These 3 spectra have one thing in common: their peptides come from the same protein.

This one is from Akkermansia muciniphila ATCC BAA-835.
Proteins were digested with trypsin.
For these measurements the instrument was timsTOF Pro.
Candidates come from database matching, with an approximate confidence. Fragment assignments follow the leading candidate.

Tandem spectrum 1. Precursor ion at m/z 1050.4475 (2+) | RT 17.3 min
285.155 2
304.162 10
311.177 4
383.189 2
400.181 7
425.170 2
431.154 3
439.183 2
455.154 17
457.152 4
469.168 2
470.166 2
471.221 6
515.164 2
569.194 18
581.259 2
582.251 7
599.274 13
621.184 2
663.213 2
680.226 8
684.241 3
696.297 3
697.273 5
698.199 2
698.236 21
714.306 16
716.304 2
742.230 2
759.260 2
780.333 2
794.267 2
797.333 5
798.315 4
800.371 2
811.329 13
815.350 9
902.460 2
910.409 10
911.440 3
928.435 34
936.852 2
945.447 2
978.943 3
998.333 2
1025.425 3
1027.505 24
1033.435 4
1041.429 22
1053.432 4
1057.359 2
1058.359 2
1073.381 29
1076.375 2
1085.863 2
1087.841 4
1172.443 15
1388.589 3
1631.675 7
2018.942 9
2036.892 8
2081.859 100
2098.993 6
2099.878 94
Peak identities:
304.162: y2
455.154: y3
569.194: y4
698.236: y5
811.329: y6
1073.381: y8
1172.443: y9
285.155: b3
400.181: b4
471.221: b5
599.274: b6
714.306: b7
815.350: b8
928.435: b9
1027.505: b10
680.226: y5-18
581.259: b6-18
582.251: b6-17
696.297: b7-18
697.273: b7-17
797.333: b8-18
798.315: b8-17
910.409: b9-18
1041.429: precursor-18(2+)
2099.878: precursor
Top candidate: LNGDAQDTIVDM(ox)LENC(triox)ER
Confidence: 90%

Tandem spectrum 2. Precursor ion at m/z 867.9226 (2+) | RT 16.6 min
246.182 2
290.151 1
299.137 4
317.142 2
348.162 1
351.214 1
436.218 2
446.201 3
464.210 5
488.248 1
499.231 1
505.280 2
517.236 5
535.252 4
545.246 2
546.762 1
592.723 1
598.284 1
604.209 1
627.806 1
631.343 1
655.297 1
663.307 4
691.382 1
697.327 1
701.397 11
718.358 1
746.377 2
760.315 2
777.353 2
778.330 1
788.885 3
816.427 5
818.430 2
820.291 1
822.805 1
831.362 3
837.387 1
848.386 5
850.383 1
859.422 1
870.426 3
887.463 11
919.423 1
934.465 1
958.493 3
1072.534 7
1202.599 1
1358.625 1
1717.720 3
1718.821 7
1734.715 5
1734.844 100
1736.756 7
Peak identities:
246.182: y2
505.280: y4
701.397: y6
816.427: y7
887.463: y8
958.493: y9
1072.534: y10
788.885: y15(2+)
317.142: b4
464.210: b5
535.252: b6
663.307: b7
777.353: b8
848.386: b9
919.423: b10
1358.625: b14
488.248: y4-17
870.426: y8-17
627.806: y12-17(2+)
299.137: b4-18
446.201: b5-18
517.236: b6-18
760.315: b8-17
831.362: b9-17
436.218: a5
859.422: precursor-17(2+)
1734.844: precursor
290.151: int(AFA)
Top candidate: SASAFAQNAADPVQMVK
Confidence: 99%

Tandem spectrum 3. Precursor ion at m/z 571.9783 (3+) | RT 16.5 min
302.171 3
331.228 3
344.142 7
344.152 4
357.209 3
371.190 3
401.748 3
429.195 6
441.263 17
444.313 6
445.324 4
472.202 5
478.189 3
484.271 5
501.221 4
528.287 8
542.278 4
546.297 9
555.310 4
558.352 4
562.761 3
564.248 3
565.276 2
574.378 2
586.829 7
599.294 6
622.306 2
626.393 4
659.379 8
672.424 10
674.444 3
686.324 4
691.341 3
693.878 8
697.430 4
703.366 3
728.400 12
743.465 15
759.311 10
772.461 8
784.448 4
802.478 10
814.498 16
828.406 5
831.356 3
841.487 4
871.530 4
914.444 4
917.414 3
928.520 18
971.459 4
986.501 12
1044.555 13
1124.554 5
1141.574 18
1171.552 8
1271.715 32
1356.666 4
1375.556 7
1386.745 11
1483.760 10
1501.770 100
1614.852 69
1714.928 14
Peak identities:
331.228: y3
444.313: y4
672.424: y6
743.465: y7
814.498: y8
1044.555: y10
586.829: y11(2+)
1271.715: y12
1386.745: y13
693.878: y13(2+)
1501.770: y14
1614.852: y15
542.278: b5
971.459: b9
1141.574: b11
1483.760: y14-18
1124.554: b11-17
344.142: int(LDD)
371.190: int(AAVE)
Top candidate: VLDDVKDN(deam)AAVEIAIK
Confidence: 98%

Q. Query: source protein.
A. Uncharacterized protein (Amuc_1213, B2URF3).

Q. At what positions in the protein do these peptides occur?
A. SASAFAQNAADPVQMVK (16-32), VLDDVKDNAAVEIAIK (44-59), LNGDAQDTIVDMLENCER (91-108).

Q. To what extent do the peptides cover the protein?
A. 51 of 147 residues covered (35%).